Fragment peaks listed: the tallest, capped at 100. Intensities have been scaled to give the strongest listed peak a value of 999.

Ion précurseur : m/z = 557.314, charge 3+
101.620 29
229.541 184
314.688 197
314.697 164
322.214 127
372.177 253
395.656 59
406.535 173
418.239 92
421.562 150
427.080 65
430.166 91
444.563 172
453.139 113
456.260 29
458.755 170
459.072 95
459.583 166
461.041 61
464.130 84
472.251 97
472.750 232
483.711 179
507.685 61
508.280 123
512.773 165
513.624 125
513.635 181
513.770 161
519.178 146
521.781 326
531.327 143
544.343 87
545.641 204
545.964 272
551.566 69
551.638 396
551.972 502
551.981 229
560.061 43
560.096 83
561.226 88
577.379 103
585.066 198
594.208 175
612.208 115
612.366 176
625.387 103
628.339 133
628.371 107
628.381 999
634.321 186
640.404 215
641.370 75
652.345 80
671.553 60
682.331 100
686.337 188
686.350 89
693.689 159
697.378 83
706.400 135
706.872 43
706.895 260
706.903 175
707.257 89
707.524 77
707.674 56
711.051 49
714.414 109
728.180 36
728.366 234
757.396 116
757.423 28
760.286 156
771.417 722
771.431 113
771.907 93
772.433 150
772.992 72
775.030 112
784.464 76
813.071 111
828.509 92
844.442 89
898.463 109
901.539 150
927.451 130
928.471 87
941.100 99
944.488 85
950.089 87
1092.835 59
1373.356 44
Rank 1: KEGIREETVPLRKD (confidence 99%)
Calculated mass: 1668.9159 Da
Share of listed intensity explained: 29%
Bond coverage: 7 of 13
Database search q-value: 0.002
Protein: Proteasome subunit beta type-1 (Psmb1, O09061)
Residues: 227-240
Residues the ladder does not order: G3-E7, R12-D14
Matched peaks:
418.239 → y3
531.327 → y4
628.381 → y5
314.688 → y5^2+
828.509 → y7
706.895 → y12^2+
771.417 → y13^2+
472.251 → b8^2+
521.781 → b9^2+
512.773 → b9-H2O^2+
551.638 → prec-NH3^3+
456.260 → int. EGIR
551.972 → prec-NH3^3+ iso1

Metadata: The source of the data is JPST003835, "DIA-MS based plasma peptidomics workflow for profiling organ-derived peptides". The sample derives from Mus musculus. No protease digestion was performed before the peptides were measured. Data acquired on timsTOF HT.